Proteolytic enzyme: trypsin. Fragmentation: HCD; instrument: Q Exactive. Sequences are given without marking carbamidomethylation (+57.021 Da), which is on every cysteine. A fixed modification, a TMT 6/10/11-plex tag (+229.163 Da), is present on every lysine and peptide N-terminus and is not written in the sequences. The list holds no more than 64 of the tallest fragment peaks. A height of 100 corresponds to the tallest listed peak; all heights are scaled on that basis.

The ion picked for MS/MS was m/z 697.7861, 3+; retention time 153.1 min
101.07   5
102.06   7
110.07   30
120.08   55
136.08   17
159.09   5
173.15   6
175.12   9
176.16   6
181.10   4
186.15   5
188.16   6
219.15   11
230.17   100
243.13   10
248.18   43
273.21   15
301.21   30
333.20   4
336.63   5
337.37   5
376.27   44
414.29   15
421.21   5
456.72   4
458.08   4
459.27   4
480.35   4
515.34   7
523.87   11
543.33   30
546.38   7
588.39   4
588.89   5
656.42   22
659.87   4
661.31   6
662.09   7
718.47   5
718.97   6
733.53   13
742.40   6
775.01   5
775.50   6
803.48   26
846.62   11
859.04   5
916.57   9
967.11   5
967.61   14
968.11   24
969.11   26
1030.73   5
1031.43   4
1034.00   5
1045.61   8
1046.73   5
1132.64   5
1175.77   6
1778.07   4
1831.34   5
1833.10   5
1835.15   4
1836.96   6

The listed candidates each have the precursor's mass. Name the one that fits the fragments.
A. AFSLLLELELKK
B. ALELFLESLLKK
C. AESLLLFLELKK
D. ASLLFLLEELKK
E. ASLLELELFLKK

It is B, ALELFLESLLKK.

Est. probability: 0.99
Ions assigned: 230.17 (tag ion) | 120.08 (imm. F) | 376.27 (y1) | 301.21 (b1) | 543.33 (b3) | 803.48 (b5) | 656.42 (b4) | 273.21 (a1) | 414.29 (b2) | 733.53 (y2) | 523.87 (y5++) | 846.62 (y3) | 243.13 (LE internal) | 916.57 (b6) | 1045.61 (b7) | 102.06 (imm. E) | 515.34 (a3) | 718.97 (y8++ M+1) | 1175.77 (y6) | 1046.73 (y5) | 718.47 (y8++) | 1132.64 (b8) | 588.89 (y6++ M+1) | 775.01 (y9++) | 588.39 (y6++) | 480.35 (y4++)